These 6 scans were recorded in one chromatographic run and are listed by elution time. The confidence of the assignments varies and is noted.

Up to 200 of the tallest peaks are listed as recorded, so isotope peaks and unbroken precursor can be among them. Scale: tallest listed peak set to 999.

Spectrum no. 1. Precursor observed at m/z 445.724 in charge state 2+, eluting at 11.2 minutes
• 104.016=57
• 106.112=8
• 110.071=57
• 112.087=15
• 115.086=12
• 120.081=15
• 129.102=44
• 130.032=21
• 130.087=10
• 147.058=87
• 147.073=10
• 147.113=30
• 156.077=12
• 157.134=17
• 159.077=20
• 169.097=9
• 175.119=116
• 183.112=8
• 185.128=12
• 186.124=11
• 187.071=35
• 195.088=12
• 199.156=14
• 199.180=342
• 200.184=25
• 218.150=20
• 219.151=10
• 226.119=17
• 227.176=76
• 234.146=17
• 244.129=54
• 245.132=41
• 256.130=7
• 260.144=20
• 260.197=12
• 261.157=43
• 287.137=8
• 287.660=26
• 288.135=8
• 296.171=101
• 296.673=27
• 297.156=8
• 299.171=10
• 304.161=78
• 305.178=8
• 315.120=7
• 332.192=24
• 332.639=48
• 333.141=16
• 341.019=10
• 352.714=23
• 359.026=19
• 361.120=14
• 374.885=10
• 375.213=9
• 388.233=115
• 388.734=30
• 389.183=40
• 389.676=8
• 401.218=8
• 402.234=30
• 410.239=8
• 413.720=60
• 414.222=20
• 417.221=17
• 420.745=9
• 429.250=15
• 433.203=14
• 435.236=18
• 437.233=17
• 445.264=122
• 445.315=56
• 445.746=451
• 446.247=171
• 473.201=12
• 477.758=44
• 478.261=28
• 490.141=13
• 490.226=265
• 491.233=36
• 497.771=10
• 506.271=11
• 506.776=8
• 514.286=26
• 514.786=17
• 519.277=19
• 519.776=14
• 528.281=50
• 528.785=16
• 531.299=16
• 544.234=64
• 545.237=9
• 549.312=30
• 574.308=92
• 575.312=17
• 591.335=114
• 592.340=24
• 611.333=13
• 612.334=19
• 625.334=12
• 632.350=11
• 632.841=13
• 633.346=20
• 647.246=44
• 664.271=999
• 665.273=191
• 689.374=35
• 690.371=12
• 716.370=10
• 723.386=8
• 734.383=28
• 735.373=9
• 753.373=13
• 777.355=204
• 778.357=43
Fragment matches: y5 at 664.271 | a2 at 199.180 | y4 at 490.226 | y6 at 777.355 | y5 13C at 665.273 | y1 at 175.119 | y2 at 304.161 | b2 at 227.176 | y5++ at 332.639 | y5-NH3 at 647.246 | y6 13C at 778.357 | y6++ at 389.183 | y4 13C at 491.233 | internal-GE at 187.071 | a2 13C at 200.184 | internal-GE-CO at 159.077 | internal-LC[Propionamide]-CO at 260.144 | y5++ 13C at 333.141 | immonium R-NH3 at 112.087 | internal-C[Propionamide]GE at 361.120 | y3 at 433.203 | y4-NH3 at 473.201 | b3 at 401.218 | internal-LC[Propionamide] at 288.135 | y2-NH3 at 287.137
Match: LLC[Propionamide]GEER
Reliability: 90%
Alternatives: none
PTMs: propionamide on C3; Theoretical neutral mass: 889.4328 Da; Share of listed intensity explained: 48%; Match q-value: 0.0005; Observed mass: 889.433 Da

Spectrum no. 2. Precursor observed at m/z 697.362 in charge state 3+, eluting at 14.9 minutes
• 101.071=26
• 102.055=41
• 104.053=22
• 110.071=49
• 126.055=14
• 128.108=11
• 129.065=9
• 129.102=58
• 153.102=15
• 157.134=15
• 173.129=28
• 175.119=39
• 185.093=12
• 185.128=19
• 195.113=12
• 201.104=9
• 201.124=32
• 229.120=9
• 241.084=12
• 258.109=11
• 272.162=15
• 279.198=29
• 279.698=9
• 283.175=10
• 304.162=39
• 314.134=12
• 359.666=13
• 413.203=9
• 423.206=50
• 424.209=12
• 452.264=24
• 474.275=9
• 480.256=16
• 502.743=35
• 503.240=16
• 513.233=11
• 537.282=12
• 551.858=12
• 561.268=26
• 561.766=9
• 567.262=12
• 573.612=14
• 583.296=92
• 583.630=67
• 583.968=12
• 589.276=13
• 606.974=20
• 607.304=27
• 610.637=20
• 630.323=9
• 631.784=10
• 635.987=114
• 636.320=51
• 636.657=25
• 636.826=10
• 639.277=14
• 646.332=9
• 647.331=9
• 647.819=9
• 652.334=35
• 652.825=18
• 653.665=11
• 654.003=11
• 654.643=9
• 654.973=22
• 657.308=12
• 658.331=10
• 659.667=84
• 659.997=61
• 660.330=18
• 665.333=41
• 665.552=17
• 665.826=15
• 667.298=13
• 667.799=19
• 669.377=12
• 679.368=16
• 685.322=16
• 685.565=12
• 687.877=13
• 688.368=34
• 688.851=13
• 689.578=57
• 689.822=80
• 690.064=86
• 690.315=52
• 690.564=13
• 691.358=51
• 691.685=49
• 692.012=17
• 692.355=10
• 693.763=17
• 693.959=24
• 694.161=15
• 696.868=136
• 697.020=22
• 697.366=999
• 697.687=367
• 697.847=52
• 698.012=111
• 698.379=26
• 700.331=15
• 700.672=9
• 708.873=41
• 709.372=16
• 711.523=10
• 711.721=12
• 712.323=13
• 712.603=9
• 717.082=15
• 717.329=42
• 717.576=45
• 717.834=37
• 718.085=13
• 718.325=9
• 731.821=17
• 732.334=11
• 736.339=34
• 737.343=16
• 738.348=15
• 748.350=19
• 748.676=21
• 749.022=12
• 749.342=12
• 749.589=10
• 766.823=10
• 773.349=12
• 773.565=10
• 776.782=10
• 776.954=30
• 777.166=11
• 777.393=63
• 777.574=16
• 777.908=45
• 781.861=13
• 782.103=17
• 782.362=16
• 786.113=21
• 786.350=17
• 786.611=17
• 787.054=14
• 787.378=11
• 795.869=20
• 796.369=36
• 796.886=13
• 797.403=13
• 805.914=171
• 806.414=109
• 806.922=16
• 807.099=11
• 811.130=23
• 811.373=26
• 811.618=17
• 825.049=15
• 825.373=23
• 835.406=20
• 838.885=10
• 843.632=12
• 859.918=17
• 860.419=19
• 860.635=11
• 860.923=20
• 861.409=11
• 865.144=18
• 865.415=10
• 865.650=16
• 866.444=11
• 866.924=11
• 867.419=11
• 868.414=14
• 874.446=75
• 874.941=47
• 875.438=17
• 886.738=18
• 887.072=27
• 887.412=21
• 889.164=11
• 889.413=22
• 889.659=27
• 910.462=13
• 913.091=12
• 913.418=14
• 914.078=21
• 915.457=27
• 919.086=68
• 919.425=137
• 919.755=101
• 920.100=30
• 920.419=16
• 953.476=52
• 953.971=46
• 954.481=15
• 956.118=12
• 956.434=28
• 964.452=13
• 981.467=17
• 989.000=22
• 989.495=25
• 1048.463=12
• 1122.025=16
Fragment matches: y14++ at 805.914 | y17+++ at 635.987 | y14++ 13C at 806.414 | y18+++ at 659.667 | b9 at 874.446 | y13++ at 777.393 | y18+++ 13C at 659.997 | y17++ at 953.476 | y17+++ 13C at 636.320 | parent-H2O+++ at 691.358 | immonium H at 110.071 | y17++ 13C at 953.971 | y12++ at 708.873 | y1 at 175.119 | y11++ at 652.334 | y4++ at 279.198 | y16+++ 13C at 607.304 | immonium Q at 101.071 | y18++ 13C at 989.495 | y17+++ 13C2 at 636.657 | a5 at 452.264 | y18++ at 989.000 | y16+++ at 606.974 | b2 at 185.128 | y18+++ 13C2 at 660.330 | y12++ 13C at 709.372 | b5 at 480.256 | y14++ 13C2 at 806.922 | b3 at 272.162 | y17++ 13C2 at 954.481 | a2 at 157.134 | y14-NH3++ at 797.403 | b6 at 537.282 | y4++ 13C at 279.698
Match: IASAHGHLSNGQAC[Propionamide]DLLRR
Reliability: 45%
Alternatives: none
Observed mass: 2089.064 Da

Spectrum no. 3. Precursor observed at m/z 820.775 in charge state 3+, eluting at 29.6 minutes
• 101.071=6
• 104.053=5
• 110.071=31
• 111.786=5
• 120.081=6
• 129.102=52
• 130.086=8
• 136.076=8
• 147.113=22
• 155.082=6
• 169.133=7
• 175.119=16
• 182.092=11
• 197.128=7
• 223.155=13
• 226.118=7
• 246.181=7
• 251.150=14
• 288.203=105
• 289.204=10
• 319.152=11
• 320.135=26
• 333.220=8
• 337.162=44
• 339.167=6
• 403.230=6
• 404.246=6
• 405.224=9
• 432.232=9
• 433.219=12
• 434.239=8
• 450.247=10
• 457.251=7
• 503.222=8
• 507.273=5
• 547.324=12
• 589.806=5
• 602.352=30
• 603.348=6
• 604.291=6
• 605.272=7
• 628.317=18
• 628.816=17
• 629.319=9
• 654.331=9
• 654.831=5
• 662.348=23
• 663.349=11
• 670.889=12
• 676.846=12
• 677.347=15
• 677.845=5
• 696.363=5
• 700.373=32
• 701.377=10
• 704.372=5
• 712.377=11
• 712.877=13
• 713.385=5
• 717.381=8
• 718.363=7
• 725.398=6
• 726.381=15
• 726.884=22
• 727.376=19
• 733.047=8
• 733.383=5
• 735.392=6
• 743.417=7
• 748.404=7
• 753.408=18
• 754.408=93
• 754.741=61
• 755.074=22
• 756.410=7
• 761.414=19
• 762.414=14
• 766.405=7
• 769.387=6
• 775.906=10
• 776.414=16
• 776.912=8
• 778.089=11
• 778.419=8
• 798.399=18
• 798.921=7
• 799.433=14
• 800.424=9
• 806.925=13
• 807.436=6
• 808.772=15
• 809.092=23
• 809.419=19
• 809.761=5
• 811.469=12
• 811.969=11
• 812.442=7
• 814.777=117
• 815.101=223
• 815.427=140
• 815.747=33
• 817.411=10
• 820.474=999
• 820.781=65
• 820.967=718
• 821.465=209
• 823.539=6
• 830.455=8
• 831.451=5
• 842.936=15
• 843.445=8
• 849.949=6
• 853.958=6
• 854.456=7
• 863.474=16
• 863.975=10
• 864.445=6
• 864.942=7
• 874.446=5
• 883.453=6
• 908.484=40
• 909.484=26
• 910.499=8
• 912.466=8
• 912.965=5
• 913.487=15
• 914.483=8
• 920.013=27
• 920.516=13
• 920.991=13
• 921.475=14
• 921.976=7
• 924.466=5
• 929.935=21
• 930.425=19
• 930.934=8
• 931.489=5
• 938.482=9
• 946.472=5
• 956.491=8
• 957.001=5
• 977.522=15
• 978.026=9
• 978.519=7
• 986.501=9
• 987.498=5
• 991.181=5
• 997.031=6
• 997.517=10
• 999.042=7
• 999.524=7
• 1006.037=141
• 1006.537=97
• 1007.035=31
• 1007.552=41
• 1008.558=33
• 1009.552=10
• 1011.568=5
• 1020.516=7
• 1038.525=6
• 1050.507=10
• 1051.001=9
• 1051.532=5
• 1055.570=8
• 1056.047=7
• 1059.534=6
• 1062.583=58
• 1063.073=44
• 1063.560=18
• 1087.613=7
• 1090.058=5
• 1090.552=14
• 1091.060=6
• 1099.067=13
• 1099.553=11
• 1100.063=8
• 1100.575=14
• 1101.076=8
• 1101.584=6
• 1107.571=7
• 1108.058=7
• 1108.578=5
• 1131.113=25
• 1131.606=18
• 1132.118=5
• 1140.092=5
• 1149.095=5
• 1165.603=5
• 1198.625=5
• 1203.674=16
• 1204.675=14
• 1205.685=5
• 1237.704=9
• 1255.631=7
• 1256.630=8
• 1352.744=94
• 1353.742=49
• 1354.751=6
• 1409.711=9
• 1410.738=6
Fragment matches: parent-NH3+++ at 815.101 | y18++ at 1006.037 | parent-H2O+++ at 814.777 | y18++ 13C at 1006.537 | y20+++ at 754.408 | y20+++ 13C at 754.741 | y19++ at 1062.583 | y1-H2O at 129.102 | b3 at 337.162 | immonium H at 110.071 | y18++ 13C2 at 1007.035 | y6 at 602.352 | y16++ at 920.013 | b3-NH3 at 320.135 | y20++ at 1131.113 | y20+++ 13C2 at 755.074 | y1 at 147.113 | y20++ 13C at 1131.606 | y15++ at 863.474 | y17++ at 977.522 | b16-NH3++ at 921.475 | internal-HI at 251.150 | y16++ 13C at 920.516 | b16-H2O++ at 920.991 | y14++ at 806.925 | internal-HI-CO at 223.155 | b20-H2O++ at 1099.067 | b4-NH3 at 433.219 | b20-NH3++ at 1099.553 | b2-H2O at 182.092 | y21+++ at 778.089 | b3-H2O at 319.152 | b4 at 450.247 | y15++ 13C at 863.975 | y18-NH3++ at 997.517 | y17++ 13C at 978.026 | b4-H2O at 432.232 | y21+++ 13C at 778.419 | b20-NH3++ 13C at 1100.063 | b8-H2O at 830.455 | y1-NH3 at 130.086 | b15-H2O++ 13C at 864.942 | y2 at 246.181 | y17++ 13C2 at 978.519 | b19-NH3++ at 1056.047 | y10 at 1087.613 | b20++ at 1108.058 | y13++ at 756.410 | b16-NH3++ 13C at 921.976 | b18-NH3++ at 1020.516 | y9-H2O++ at 457.251 | b6-NH3 at 605.272 | y4 at 404.246 | b15-H2O++ at 864.445 | b6-H2O at 604.291 | a1 at 101.071 | y18-H2O++ at 997.031 | b9-H2O at 931.489 | b8-H2O 13C at 831.451 | b5 at 507.273 | b21-NH3++ at 1149.095
Match: QAHIGDIITC[Propionamide]HIRESIPTASVK
Reliability: 70%
Alternatives: none
Observed mass: 2459.303 Da

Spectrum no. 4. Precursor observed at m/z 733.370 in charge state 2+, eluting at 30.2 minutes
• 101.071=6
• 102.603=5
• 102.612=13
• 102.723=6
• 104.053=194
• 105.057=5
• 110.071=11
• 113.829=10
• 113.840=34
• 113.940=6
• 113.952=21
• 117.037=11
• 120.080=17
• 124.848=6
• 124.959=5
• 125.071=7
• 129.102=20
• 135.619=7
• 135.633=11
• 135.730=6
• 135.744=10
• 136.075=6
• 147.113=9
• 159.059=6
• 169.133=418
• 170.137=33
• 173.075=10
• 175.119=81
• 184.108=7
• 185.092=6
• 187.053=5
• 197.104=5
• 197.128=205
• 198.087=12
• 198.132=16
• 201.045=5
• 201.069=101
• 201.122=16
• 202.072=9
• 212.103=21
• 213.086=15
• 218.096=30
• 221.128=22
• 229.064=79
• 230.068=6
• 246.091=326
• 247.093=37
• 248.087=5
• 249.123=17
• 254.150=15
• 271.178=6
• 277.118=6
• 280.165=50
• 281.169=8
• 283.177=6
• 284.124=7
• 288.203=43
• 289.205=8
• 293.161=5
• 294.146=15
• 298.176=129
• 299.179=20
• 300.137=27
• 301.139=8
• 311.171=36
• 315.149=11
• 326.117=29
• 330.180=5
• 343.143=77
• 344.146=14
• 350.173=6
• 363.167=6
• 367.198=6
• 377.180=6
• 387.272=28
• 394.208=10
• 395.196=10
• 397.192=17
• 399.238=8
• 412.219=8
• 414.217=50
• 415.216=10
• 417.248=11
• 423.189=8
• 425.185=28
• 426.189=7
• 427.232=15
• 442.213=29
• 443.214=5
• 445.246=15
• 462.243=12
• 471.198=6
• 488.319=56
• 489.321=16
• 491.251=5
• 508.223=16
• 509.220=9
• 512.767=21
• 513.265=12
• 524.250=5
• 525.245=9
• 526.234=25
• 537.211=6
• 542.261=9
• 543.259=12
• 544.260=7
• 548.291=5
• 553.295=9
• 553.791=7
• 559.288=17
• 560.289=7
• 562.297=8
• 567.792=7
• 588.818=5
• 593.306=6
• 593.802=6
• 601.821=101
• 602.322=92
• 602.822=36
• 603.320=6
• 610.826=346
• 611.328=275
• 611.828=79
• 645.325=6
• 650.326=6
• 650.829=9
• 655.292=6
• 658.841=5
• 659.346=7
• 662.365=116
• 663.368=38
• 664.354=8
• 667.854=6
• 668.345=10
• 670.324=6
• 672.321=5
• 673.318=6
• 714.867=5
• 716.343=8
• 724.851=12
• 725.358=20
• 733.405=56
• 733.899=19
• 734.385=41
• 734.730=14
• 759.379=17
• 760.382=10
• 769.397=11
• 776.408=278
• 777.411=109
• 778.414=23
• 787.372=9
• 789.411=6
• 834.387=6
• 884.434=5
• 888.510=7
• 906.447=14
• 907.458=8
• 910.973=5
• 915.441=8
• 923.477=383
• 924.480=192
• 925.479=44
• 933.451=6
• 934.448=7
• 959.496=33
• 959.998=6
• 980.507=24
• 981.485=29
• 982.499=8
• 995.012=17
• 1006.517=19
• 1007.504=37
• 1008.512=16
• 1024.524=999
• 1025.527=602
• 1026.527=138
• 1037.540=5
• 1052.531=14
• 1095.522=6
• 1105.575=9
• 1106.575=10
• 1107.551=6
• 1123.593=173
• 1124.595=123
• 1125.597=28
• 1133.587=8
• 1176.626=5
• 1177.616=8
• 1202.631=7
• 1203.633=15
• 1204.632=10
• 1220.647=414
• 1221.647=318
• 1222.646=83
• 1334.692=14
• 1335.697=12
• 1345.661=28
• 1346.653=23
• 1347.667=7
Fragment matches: y8 at 1024.524 | y8 13C at 1025.527 | internal-PV-CO at 169.133 | y10 at 1220.647 | y7 at 923.477 | y10++ at 610.826 | b2 at 246.091 | y10 13C at 1221.647 | y6 at 776.408 | y10++ 13C at 611.328 | internal-PV at 197.128 | immonium M at 104.053 | y7 13C at 924.480 | y9 at 1123.593 | y8 13C2 at 1026.527 | internal-PVT at 298.176 | y9 13C at 1124.595 | y5 at 662.365 | y6 13C at 777.411 | y10-H2O++ at 601.821 | y10-H2O++ 13C at 602.322 | y10 13C2 at 1222.646 | y1 at 175.119 | y10++ 13C2 at 611.828 | b2-NH3 at 229.064 | b3 at 343.143 | y4 at 488.319 | a4 at 414.217 | internal-PVT-H2O at 280.165 | y7 13C2 at 925.479 | y2 at 288.203 | y5 13C at 663.368 | y8-NH3 at 1007.504 | b2 13C at 247.093 | y10-H2O++ 13C2 at 602.822 | internal-NPV at 311.171 | internal-PV-CO 13C at 170.137 | a2 at 218.096 | b4 at 442.213 | b3-NH3 at 326.117 | y9 13C2 at 1125.597 | y3 at 387.272 | b4-NH3 at 425.185 | b5-NH3 at 526.234 | y6 13C2 at 778.414 | internal-TF-CO at 221.128 | y8++ at 512.767 | internal-NP at 212.103 | internal-PVT 13C at 299.179 | parent-NH3++ 13C at 725.358 | y8-H2O at 1006.517 | y6-NH3 at 759.379 | immonium F at 120.080 | internal-PVTFN at 559.288 | internal-TF at 249.123 | internal-PV 13C at 198.132 | y4 13C at 489.321 | internal-VT at 201.122 | y8-NH3 13C at 1008.512 | internal-PVTF at 445.246 | b3 13C at 344.146 | y11 at 1334.692 | y7-NH3 at 906.447 | y11 13C at 1335.697 | y7++ at 462.243 | y8++ 13C at 513.265 | parent-NH3++ at 724.851 | b5 at 543.259 | a3 at 315.149 | y9-NH3 at 1106.575 | a4 13C at 415.216 | y6-NH3 13C at 760.382 | y9-H2O++ at 553.295 | y9-H2O at 1105.575 | b5-H2O at 525.245 | internal-PVT-H2O 13C at 281.169 | y9++ at 562.297 | y2 13C at 289.205 | internal-NPVT at 412.219 | y7-NH3 13C at 907.458 | y11-H2O++ 13C at 659.346 | internal-PVTFN 13C at 560.289 | y10-H2O at 1202.631 | y9-H2O++ 13C at 553.791 | b4-NH3 13C at 426.189 | b5 13C at 544.260 | internal-NP-CO at 184.108 | internal-TFN at 363.167 | y2-NH3 at 271.178 | y10-H2O++ 13C3 at 603.320 | y11++ at 667.854 | b2-NH3 13C at 230.068 | internal-TFNC[Propionamide] at 537.211 | immonium M 13C at 105.057 | y11-H2O++ at 658.841 | b4 13C at 443.214 | b6-H2O at 672.321
Match: MNPVTFNC[Propionamide]TVLR
Reliability: 90%
Alternatives: none
PTMs: propionamide on C8; Theoretical neutral mass: 1464.7217 Da; Share of listed intensity explained: 87%; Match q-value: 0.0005; Observed mass: 1464.725 Da

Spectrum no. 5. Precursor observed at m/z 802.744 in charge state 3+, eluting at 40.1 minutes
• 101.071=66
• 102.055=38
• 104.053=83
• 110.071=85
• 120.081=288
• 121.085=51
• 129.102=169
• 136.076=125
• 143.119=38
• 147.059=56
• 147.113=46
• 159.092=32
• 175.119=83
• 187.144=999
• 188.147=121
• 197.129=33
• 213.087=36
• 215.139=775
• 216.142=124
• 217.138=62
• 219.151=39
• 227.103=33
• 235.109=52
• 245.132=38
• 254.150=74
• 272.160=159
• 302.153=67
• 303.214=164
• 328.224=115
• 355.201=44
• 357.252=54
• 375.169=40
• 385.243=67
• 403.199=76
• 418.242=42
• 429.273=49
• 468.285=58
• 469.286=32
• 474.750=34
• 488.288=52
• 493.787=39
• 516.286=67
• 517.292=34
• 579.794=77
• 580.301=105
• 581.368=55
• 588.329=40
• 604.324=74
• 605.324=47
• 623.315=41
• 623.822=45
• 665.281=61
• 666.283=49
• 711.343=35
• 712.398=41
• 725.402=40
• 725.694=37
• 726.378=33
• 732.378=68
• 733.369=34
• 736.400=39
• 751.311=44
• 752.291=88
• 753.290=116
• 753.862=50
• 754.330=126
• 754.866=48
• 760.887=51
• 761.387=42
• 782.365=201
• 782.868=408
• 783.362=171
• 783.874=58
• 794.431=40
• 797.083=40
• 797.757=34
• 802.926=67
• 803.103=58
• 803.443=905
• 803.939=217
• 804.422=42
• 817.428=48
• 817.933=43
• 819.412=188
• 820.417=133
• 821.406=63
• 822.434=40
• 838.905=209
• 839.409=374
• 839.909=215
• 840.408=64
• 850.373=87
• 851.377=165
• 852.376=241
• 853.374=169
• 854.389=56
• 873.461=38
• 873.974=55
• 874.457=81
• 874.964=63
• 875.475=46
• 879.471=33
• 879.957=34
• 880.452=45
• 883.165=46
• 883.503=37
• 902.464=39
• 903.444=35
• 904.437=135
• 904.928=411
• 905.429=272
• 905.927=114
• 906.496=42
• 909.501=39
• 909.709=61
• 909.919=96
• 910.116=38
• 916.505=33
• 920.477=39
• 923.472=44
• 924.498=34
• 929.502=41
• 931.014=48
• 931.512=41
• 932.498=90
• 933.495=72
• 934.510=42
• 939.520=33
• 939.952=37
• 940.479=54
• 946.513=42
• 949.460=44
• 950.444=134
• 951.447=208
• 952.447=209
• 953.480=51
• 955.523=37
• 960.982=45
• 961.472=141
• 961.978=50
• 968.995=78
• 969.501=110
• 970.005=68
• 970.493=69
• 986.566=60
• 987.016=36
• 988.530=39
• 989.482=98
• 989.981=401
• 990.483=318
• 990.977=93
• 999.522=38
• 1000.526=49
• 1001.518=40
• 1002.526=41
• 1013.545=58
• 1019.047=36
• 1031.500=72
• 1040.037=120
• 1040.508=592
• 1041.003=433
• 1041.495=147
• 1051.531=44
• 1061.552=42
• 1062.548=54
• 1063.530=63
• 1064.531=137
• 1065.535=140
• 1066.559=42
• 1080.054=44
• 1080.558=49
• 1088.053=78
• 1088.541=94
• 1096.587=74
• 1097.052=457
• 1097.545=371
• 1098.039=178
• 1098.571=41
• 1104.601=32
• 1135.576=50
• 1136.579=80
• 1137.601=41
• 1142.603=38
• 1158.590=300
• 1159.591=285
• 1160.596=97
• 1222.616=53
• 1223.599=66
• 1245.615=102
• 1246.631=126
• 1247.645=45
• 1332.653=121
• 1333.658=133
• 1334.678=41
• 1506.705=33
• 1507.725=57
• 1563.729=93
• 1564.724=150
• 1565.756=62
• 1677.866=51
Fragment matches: a2 at 187.144 | b2 at 215.139 | y14++ 13C at 839.409 | y9 at 1158.590 | y9 13C at 1159.591 | y14++ 13C2 at 839.909 | y14++ at 838.905 | y16-NH3++ at 952.447 | y13++ at 782.365 | y6 at 819.412 | y1-H2O at 129.102 | y2 at 303.214 | internal-LTG at 272.160 | y13 13C at 1564.724 | y15++ at 904.437 | y6 13C at 820.417 | y11 13C at 1333.658 | b2 13C at 216.142 | y11 at 1332.653 | a2 13C at 188.147 | b3 at 328.224 | y9++ 13C at 580.301 | y10 at 1245.615 | y17++ at 989.482 | y9 13C2 at 1160.596 | y13 at 1563.729 | y7 at 932.498 | immonium M at 104.053 | y9++ at 579.794 | internal-TGLM at 403.199 | y4 at 604.324 | internal-LTG-H2O at 254.150 | y18-NH3++ at 1031.500 | y7 13C at 933.495 | y5 at 732.378 | internal-LLTG at 385.243 | internal-GLM at 302.153 | immonium Q at 101.071 | y14++ 13C3 at 840.408 | b5-H2O at 468.285 | b6-H2O at 581.368 | y8 13C at 1062.548 | y12++ at 753.862 | b4 at 429.273 | y4 13C at 605.324 | y1 at 147.113 | y10++ 13C at 623.822 | y16++ at 960.982 | y8 at 1061.552 | y3 at 418.242 | b7-H2O at 712.398 | y10++ at 623.315 | immonium E at 102.055 | b2-H2O at 197.129 | y12 at 1506.705 | immonium W at 159.092 | b5-H2O 13C at 469.286
Match: TLLTGLMLGC[Propionamide]SSPEISQWDRK
Reliability: 90%
Alternatives: none
PTMs: propionamide on C10; Theoretical neutral mass: 2405.2083 Da; Share of listed intensity explained: 36%; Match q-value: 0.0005; Observed mass: 2405.210 Da

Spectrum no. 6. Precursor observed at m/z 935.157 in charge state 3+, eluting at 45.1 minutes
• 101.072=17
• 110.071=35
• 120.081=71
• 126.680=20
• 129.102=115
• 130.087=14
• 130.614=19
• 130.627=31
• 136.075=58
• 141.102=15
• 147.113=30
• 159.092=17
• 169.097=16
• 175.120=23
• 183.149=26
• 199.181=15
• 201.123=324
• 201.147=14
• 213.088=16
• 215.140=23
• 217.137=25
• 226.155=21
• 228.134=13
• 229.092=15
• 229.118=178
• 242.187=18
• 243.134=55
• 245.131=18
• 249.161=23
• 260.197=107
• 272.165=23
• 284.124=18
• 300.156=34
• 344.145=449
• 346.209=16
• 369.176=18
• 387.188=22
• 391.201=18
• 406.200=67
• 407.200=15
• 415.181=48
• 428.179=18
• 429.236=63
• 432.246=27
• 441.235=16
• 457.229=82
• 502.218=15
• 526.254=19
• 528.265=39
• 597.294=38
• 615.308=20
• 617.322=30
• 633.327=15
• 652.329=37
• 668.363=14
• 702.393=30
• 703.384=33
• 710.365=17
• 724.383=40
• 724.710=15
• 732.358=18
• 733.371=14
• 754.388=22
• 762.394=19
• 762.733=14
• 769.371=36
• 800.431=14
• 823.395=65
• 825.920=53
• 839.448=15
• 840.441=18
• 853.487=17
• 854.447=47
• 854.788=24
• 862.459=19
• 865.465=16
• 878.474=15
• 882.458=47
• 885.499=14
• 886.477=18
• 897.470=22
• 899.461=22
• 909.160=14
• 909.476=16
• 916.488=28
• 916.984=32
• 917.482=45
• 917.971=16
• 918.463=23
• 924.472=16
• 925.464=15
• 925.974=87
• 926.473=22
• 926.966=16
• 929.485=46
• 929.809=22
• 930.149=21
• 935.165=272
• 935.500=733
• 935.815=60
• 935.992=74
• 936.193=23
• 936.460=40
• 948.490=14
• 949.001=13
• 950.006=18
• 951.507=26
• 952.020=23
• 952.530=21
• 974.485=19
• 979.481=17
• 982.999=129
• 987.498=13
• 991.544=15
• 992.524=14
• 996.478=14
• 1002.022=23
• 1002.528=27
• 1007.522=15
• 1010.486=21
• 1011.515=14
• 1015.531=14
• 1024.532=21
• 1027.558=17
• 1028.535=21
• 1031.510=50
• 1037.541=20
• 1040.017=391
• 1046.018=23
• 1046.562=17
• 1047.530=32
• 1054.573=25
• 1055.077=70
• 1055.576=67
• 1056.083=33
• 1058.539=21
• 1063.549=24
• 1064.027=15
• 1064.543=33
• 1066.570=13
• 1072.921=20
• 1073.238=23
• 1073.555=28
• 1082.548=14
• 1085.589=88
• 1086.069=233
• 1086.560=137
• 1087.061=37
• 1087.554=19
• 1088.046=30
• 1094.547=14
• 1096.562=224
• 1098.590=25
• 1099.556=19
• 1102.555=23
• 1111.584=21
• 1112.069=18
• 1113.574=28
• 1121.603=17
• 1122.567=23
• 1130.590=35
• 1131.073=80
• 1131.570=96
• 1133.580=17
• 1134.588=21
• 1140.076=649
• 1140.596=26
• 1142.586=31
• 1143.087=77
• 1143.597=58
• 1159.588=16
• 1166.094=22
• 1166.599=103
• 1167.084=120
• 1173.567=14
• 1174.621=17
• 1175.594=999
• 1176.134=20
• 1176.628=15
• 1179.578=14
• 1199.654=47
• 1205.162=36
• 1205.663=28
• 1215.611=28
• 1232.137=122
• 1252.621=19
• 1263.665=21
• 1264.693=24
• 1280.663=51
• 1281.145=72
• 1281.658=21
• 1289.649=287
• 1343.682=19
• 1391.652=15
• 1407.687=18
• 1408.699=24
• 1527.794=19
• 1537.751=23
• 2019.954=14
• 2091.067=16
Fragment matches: b3 at 344.145 | a2 at 201.123 | b2 at 229.118 | y1-H2O at 129.102 | y2 at 260.197 | b4 at 457.229 | y8 at 823.395 | a4 at 429.236 | immonium Y at 136.075 | y15++ at 825.920 | y16++ at 882.458 | b5 at 528.265 | y6 at 652.329 | y14++ at 769.371 | internal-DIA at 300.156 | y10 at 1064.543 | y1 at 147.113 | y4 at 432.246 | y13 at 1408.699 | y14 at 1537.751 | y9-H2O at 918.463 | y2-H2O at 242.187 | immonium Q at 101.072 | y19 at 2091.067 | internal-GNG at 229.092 | y1-NH3 at 130.087
Match: DIDIAALNNVLIERGMQLGNGYGDLK at M+1
Reliability: 90%
Alternatives: none
PTMs: none; Theoretical neutral mass: 2801.4382 Da; Share of listed intensity explained: 18%; Observed mass: 2802.449 Da (M+1 peak)

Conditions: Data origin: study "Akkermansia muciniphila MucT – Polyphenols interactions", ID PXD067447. Organism of origin: Akkermansia muciniphila ATCC BAA-835. Sample conditions: strain: MucT (ATCC BAA-835); material: cells; medium: basal medium; treatment: vehicle control; time: 12 h. Enzymatic digestion was performed using trypsin. The measurements used Orbitrap Exploris 480 as the mass spectrometer and HCD for fragmentation.